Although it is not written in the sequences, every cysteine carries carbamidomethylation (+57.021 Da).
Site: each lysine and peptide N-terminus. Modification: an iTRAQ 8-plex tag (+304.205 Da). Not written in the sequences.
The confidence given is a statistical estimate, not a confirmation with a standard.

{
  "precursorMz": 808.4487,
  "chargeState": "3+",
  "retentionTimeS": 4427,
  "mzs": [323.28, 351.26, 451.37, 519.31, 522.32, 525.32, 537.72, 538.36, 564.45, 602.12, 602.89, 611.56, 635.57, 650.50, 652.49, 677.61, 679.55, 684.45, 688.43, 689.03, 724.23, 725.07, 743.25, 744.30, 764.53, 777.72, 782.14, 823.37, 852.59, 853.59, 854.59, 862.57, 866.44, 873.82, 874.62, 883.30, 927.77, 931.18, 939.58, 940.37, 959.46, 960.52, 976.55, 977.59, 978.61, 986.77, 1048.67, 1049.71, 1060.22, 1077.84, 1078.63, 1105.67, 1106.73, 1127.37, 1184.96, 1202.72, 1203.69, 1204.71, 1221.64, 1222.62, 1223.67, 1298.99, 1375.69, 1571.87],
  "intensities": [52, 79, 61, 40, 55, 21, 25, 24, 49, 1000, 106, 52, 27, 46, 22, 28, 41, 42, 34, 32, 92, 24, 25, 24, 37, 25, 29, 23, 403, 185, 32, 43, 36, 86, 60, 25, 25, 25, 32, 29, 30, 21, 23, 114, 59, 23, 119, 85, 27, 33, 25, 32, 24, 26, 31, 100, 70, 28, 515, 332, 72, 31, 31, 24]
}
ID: TLSGAQDPFPGPVPAPLEVAR [strong]
Monoisotopic mass: 2422.3163 Da; Explained intensity: 66%; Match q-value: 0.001; Precursor neutral mass: 2422.324 Da; Stretches of unproven order: T1-L2, S3-Q6, P8-F9, P12-V13, P14-A15, P16-R21
Fragment assignments: 519.31 b2, 602.12 y12^2+, 684.45 y6, 688.43 b11^2+, 724.23 y14^2+, 852.59 y8, 853.59 y8 isotope, 862.57 b6, 959.46 b7-H2O, 977.59 b7, 978.61 b7 isotope, 1048.67 y10, 1049.71 y10 isotope, 1105.67 y11, 1106.73 y11 isotope, 1202.72 y12, 1221.64 b9, 1222.62 b9 isotope, 1375.69 b11, 1571.87 b13

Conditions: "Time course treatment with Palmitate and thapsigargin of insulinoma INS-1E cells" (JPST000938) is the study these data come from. Sample origin: Rattus rattus. Sample conditions: material: INS-1E insulinoma cells; strain: INS-1E. Digestion enzyme: trypsin. The instrument in this experiment was LTQ Orbitrap Velos; ions were fragmented by CID. Fragment tolerance: 0.5 m/z.